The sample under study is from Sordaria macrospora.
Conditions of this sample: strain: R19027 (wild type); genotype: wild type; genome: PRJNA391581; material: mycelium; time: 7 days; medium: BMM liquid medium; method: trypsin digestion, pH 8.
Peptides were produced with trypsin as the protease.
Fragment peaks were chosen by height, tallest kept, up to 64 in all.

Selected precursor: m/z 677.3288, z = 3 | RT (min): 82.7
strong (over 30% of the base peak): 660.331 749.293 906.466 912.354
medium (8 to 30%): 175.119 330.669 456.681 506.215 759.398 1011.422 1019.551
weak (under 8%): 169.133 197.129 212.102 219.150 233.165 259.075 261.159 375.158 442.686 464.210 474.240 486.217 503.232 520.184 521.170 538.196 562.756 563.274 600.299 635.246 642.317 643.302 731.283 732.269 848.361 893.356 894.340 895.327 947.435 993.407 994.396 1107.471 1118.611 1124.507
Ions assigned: 175.119: y1 +R | 464.210: y4 +SSD | 563.274: y5 +V | 660.331: y6 +P | 330.669: y6++ | 759.398: y7 +V | 906.466: y8 +F | 1019.551: y9 +L | 1118.611: y10 +V | 538.196: b4 | 635.246: b5 +P | 749.293: b6 +N | 912.354: b7 +Y | 1011.422: b8 +V | 1124.507: b9 +L | 642.317: y6-H2O | 643.302: y6-NH3 | 212.102: b2-CH4SO | 259.075: b2-NH3 | 520.184: b4-H2O | 521.170: b4-NH3 | 731.283: b6-H2O | 732.269: b6-NH3 | 848.361: b7-CH4SO | 894.340: b7-H2O | 895.327: b7-NH3 | 993.407: b8-H2O | 994.396: b8-NH3 | 1107.471: b9-NH3 | 169.133: int VP-CO | 197.129: int VP | 233.165: int LF-CO | 261.159: int LF | 486.217: int PVSSD
Putative peptide: QM(ox)FDPNYVLFVPVSSDR
P(correct): 99%
Lower-ranked matches: none
Error: +1.5 ppm | Matched intensity: 90% | Protein match: HECT-type E3 ubiquitin transferase (SMACR_06263, A0A8S8ZDN5) | Organism: Sordaria macrospora